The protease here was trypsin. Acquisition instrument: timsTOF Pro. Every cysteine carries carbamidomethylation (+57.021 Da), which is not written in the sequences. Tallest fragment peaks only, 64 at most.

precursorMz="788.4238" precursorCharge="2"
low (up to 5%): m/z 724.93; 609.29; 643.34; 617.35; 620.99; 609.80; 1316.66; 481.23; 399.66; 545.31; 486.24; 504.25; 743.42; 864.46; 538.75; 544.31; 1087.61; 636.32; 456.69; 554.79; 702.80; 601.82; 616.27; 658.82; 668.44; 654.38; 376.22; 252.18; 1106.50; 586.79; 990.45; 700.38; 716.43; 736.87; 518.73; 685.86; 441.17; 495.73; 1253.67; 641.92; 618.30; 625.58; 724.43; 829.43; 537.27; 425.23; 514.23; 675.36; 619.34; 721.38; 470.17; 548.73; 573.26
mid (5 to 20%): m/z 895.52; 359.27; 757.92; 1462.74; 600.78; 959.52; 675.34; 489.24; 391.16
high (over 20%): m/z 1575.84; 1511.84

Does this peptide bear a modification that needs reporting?
Yes, this peptide carries oxidation on M3 and oxidation on M8.

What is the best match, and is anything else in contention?
ILM(ox)DKPEM(ox)NIVLK
P(correct): 99%

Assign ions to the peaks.
359.27 [y3], 391.16 [M(ox)DK internal], 489.24 [b4], 495.73 [b8^2], 544.31 [y9^2], 600.78 [b10-NH3^2], 601.82 [y10^2], 609.29 [b10^2], 643.34 [y11-CH4SO^2], 658.82 [b11^2], 675.34 [y11^2], 895.52 [y8-CH4SO], 959.52 [y8], 990.45 [b8], 1087.61 [y9], 1316.66 [b11], 1462.74 [y12], 1575.84 [precursor]